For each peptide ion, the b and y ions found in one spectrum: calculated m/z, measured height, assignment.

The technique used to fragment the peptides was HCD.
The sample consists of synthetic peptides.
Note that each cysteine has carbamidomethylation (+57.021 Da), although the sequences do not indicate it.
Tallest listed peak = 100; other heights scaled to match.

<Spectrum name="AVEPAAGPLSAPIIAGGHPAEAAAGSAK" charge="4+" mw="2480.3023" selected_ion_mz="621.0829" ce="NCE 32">
<mzs>147.113 171.113 218.150 300.155 305.182 362.203 433.241 436.562 436.727 468.245 504.278 505.257 506.607 533.767 539.282 562.278 575.315 596.304 597.797 629.343 648.350 654.339 695.708 704.357 710.881 728.059 759.407 775.394 794.926 838.442 872.447 894.984 943.510 964.510 972.021 1007.539 1009.506 1066.528 1123.549 1174.647 1194.586 1307.670 1517.807</mzs>
<intensities>11.0 100.0 7.0 23.0 4.0 8.0 9.0 2.0 21.0 3.0 6.0 10.0 24.0 2.0 4.0 31.0 10.0 6.0 65.0 7.0 10.0 94.0 3.0 9.0 23.0 27.0 94.0 7.0 3.0 11.0 99.0 5.0 14.0 5.0 11.0 3.0 6.0 4.0 18.0 2.0 18.0 7.0 13.0</intensities>
<ion>"y1" "b2" "y2" "b3" "y3" "y4" "y5" "y15+++" "y10++" "b5" "y6" "y11++" "y17+++" "y12++" "b6" "y13++" "y7" "b7" "y14++" "y21+++" "y22+++" "y15++" "y24+++" "y8" "y16++" "y25+++" "y17++" "y9" "y18++" "y19++" "y10" "y20++" "y21++" "b11" "y22++" "y23++" "y11" "y12" "y13" "b13" "y14" "y15" "y17"</ion>
</Spectrum>

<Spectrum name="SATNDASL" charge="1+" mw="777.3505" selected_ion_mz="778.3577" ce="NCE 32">
<mzs>159.076 219.134 260.124 374.167 489.194 560.231 647.263</mzs>
<intensities>80.0 30.0 72.5 45.0 100.0 45.0 15.0</intensities>
<ion>"b2" "y2" "b3" "b4" "b5" "b6" "b7"</ion>
</Spectrum>

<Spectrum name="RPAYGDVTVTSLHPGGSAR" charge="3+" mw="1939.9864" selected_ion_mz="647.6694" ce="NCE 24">
<mzs>341.175 544.284 545.283 681.343 699.362 982.506 1260.658</mzs>
<intensities>18.2 100.0 18.2 36.4 63.6 9.1 18.2</intensities>
<ion>"y7++" "y6" "b5" "y7" "b13++" "y10" "b12"</ion>
</Spectrum>

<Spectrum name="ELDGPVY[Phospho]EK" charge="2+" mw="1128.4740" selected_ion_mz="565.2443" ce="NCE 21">
<mzs>147.113 243.134 276.155 358.161 386.667 415.182 444.181 500.723 519.185 611.304 618.253 715.306 772.328 854.333 887.355</mzs>
<intensities>11.0 25.0 27.0 26.0 19.0 3.0 56.0 7.0 100.0 3.0 9.0 50.0 54.0 1.0 68.0</intensities>
<ion>"y1" "b2" "y2" "b3" "y6++" "b4" "y7++" "y8++" "y3" "b6" "y4" "y5" "y6" "b7" "y7"</ion>
</Spectrum>

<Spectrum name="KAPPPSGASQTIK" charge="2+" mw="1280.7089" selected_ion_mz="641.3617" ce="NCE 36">
<mzs>147.113 200.139 260.197 361.245 444.743 493.269 541.796 576.335 577.314 704.394 791.426 888.479 985.531 1082.584 1153.621</mzs>
<intensities>7.0 1.0 2.0 1.0 25.0 100.0 75.0 3.0 1.0 4.0 8.0 40.0 33.0 10.0 3.0</intensities>
<ion>"y1" "b2" "y2" "y3" "y9++" "y10++" "y11++" "y5" "y12++" "y7" "y8" "y9" "y10" "y11" "y12"</ion>
</Spectrum>

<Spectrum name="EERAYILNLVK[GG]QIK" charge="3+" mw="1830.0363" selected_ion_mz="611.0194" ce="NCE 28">
<mzs>147.113 260.197 315.700 325.151 365.235 381.693 388.255 415.194 421.777 438.235 478.798 486.231 495.256 535.340 551.798 601.332 630.393 649.294 729.462 762.378 786.431 842.546 842.973 875.462 956.589 989.505 1069.673 1102.589 1201.658</mzs>
<intensities>19.0 6.0 2.0 4.0 15.0 8.0 12.0 2.0 13.0 9.0 10.0 2.0 31.0 9.0 16.0 3.0 95.0 35.0 92.0 100.0 3.0 40.0 5.0 48.0 57.0 69.0 9.0 22.0 10.0</intensities>
<ion>"y1" "y2" "y4++" "b5++" "y5++" "b6++" "y3" "b3" "y6++" "b7++" "y7++" "b4" "b8++" "y8++" "b9++" "b10++" "y4" "b5" "y5" "b6" "b12++" "y6" "b13++" "b7" "y7" "b8" "y8" "b9" "b10"</ion>
</Spectrum>